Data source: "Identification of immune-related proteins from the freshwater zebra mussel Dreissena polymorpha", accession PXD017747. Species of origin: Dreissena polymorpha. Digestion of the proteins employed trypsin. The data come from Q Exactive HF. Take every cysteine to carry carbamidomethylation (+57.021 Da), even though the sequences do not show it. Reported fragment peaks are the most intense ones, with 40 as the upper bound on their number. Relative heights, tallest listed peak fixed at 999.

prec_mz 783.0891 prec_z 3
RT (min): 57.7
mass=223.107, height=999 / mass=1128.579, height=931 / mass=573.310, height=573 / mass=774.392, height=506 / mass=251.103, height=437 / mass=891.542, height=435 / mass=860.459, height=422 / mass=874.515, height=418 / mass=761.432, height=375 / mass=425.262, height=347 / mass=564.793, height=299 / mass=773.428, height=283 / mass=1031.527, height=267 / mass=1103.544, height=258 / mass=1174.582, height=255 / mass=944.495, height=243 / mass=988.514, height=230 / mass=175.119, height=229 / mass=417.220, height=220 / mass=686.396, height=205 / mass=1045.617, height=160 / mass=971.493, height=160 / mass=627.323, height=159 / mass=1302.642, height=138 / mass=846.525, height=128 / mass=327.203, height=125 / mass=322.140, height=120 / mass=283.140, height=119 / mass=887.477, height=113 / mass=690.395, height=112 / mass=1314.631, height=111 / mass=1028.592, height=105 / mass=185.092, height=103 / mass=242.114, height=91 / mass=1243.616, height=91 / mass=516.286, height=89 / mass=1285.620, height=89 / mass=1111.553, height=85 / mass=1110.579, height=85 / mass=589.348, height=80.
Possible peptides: unknown
Neutral mass: 2346.245 Da